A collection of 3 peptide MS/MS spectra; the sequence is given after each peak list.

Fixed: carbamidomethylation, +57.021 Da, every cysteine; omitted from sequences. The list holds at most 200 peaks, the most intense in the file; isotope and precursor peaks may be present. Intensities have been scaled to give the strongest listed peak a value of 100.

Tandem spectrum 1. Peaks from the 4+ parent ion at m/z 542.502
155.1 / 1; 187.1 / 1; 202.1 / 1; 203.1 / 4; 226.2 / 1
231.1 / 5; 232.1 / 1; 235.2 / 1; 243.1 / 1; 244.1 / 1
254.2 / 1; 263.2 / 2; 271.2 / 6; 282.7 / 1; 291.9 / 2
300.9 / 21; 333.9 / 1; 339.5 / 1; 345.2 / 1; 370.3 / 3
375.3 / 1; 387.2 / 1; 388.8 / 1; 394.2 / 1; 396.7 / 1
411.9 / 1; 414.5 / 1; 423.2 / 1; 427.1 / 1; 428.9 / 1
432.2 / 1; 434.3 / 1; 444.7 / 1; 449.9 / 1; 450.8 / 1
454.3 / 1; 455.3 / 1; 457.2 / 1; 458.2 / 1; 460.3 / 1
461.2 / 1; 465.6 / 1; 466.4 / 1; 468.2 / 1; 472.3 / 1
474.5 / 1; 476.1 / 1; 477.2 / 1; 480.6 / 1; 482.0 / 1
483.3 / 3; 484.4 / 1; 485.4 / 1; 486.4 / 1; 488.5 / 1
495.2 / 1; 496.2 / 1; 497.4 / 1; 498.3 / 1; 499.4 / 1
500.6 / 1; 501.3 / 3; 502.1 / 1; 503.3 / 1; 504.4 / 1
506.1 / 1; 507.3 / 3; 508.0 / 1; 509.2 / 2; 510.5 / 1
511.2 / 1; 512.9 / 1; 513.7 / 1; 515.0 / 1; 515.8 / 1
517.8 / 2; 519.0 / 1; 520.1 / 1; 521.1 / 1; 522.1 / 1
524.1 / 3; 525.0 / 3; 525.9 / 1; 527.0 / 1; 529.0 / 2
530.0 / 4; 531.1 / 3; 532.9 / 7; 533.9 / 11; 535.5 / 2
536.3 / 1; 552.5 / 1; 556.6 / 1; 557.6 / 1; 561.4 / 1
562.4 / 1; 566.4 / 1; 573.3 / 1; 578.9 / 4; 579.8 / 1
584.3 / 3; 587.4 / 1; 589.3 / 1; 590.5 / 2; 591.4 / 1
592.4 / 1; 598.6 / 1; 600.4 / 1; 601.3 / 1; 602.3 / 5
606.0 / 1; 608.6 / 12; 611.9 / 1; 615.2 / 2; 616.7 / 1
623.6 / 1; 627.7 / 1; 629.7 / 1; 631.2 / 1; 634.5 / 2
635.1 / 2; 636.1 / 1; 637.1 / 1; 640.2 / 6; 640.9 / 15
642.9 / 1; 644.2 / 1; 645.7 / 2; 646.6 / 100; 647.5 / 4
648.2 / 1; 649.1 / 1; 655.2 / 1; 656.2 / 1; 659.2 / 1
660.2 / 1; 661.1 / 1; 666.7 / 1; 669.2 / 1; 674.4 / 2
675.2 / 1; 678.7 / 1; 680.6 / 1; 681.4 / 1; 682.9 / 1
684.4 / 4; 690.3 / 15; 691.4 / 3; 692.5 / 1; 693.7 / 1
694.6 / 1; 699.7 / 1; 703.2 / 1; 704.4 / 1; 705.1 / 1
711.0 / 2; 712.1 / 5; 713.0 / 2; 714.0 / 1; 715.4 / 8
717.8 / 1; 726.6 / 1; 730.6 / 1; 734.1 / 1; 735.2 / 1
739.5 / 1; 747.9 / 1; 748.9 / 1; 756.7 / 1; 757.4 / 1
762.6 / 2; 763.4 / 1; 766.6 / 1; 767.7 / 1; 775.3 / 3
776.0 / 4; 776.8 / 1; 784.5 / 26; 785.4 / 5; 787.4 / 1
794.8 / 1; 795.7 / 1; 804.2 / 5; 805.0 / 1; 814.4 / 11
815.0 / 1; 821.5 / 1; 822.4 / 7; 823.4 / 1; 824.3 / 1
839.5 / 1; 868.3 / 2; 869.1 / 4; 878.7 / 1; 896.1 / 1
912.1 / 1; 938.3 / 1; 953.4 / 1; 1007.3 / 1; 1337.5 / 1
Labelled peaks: 203.1 (a2), 231.1 (b2), 300.9 (y5++), 608.6 (y16+++), 646.6 (y17+++), 690.3 (y18+++), 715.4 (y6), 784.5 (b14++), 804.2 (y14++)
Top candidate: VMNSEGEMTEKSEDPKIDK
Estimated confidence: very high
Competing matches: nothing close
Bond coverage: 6 of 18
Stretches of unproven order: S4-E5, G6-E13, P15-K19

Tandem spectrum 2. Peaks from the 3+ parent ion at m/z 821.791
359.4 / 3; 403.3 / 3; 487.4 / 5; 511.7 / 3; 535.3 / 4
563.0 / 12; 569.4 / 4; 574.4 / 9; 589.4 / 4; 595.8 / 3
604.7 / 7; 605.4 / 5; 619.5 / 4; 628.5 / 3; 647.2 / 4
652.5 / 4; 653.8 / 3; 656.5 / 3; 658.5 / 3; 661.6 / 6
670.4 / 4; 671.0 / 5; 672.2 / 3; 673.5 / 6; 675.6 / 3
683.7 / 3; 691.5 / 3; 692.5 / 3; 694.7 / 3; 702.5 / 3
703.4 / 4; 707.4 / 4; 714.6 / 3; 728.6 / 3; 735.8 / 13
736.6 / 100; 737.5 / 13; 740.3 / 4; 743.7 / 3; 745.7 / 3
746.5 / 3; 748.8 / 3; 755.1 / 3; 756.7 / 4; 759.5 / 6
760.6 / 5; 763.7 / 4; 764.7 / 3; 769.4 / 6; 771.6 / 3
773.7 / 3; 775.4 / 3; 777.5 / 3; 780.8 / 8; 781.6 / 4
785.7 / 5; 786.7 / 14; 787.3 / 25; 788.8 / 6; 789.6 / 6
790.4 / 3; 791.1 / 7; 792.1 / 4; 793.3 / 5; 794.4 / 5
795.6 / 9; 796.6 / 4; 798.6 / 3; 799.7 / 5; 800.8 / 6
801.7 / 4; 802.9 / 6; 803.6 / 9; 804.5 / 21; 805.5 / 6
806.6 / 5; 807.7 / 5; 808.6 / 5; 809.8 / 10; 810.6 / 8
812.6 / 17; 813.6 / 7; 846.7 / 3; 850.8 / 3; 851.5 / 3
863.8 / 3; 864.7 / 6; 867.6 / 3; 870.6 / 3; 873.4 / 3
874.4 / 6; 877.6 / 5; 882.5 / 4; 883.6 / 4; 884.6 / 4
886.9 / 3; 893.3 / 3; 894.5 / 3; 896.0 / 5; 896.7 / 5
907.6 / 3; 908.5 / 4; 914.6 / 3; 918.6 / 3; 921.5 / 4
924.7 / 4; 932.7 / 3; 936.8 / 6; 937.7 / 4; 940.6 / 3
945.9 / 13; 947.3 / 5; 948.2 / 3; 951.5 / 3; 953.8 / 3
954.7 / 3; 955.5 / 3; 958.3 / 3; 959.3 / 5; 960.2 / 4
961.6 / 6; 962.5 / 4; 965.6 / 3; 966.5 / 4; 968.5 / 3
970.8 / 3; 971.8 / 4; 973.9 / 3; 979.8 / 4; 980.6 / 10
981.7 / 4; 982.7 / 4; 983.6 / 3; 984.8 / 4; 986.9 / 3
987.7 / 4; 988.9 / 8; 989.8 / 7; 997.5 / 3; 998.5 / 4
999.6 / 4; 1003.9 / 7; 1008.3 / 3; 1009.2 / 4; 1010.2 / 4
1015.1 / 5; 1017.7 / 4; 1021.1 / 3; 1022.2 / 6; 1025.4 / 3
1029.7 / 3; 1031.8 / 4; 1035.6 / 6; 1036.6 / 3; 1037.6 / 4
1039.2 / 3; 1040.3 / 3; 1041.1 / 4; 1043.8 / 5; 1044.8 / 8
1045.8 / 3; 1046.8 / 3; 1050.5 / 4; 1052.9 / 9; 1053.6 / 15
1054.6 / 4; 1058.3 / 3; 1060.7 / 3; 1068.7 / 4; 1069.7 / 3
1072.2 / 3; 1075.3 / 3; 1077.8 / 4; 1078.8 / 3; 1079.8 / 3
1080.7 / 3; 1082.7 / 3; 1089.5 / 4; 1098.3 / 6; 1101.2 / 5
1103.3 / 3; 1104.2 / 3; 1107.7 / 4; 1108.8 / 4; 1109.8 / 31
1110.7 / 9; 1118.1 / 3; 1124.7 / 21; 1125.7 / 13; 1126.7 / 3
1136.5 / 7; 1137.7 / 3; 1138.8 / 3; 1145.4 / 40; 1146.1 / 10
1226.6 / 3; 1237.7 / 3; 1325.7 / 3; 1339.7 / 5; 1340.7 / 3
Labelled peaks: 563.0 (y10++), 574.4 (y5), 673.5 (y6), 786.7 (y7), 882.5 (b8), 914.6 (y8), 945.9 (b18++), 1052.9 (b20++), 1109.8 (b21++), 1124.7 (y10), 1125.7 (y10 iso1), 1145.4 (b22++), 1226.6 (b12)
Top candidate: HLISSDQTSVSALPLQLVSQIAR
Estimated confidence: very high
Competing matches: nothing close
Bond coverage: 10 of 22
Stretches of unproven order: H1-T8, S9-A12, P14-L15, S19-Q20

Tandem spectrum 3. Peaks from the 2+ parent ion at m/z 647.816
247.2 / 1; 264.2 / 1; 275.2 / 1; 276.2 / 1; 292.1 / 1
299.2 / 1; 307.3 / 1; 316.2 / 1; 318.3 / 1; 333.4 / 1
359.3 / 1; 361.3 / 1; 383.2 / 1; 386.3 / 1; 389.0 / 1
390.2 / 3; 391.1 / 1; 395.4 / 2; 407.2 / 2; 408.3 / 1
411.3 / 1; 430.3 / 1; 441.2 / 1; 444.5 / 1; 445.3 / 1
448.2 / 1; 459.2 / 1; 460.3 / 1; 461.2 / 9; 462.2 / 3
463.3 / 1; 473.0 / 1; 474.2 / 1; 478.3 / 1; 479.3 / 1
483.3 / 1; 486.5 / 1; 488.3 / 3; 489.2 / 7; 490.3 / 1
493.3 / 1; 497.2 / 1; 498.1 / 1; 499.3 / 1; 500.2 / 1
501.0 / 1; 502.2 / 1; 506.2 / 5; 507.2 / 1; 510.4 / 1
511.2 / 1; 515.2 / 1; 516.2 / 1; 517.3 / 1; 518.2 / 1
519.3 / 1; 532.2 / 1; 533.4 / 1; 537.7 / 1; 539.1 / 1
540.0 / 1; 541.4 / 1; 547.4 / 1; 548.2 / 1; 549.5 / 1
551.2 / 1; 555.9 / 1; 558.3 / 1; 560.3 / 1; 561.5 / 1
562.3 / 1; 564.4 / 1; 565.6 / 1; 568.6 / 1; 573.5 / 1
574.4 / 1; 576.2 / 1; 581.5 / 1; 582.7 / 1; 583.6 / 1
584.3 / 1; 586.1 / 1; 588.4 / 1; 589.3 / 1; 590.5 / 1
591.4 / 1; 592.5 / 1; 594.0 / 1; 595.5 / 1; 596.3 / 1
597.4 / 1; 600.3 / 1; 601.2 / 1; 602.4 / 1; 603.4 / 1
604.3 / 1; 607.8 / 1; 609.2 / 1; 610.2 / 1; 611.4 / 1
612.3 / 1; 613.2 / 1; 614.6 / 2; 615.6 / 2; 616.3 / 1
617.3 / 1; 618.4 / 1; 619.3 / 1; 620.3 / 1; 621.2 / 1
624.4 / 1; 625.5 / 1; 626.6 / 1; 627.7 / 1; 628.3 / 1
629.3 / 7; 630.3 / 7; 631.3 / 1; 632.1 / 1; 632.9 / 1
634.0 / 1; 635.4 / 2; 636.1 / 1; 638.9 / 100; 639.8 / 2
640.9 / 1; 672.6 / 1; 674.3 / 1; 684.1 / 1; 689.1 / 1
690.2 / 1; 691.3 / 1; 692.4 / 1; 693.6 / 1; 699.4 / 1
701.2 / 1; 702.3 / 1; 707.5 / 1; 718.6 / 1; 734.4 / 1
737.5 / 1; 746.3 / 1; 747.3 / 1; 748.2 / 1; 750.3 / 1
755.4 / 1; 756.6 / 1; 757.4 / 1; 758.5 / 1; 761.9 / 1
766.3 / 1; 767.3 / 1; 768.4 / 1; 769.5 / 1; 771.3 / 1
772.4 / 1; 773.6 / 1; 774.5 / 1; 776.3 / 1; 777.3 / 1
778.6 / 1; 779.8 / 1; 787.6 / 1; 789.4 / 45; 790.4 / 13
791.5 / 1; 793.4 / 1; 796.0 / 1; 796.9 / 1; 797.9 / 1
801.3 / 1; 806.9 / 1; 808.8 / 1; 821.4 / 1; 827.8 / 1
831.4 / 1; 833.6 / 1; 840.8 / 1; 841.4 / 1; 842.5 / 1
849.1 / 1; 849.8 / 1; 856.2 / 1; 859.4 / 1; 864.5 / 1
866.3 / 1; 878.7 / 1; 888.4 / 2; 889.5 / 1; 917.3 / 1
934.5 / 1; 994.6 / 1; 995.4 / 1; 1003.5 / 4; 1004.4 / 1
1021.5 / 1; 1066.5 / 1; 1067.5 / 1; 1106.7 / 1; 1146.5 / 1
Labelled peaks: 390.2 (b3-NH3), 391.1 (b3-NH3 iso1), 395.4 (y7++), 462.2 (y4), 463.3 (y4 iso1), 488.3 (b4-H2O), 489.2 (b4-NH3), 490.3 (b4-NH3 iso1), 506.2 (b4), 507.2 (b4 iso1), 638.9 (p-H2O++), 789.4 (y7), 790.4 (y7 iso1)
Top candidate: QYDVPTETSVR
Estimated confidence: high
Competing matches: nothing close
Bond coverage: 2 of 10
Stretches of unproven order: Q1-V4, P5-E7, T8-R11

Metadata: The origin of the sample is Magallana gigas. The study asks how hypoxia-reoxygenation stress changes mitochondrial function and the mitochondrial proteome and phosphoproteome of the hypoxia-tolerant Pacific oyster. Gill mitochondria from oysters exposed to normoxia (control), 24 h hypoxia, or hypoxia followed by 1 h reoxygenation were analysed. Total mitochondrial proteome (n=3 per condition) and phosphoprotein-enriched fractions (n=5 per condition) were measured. The digestion used trypsin. MS2 resolution: low (0.5 m/z tolerance).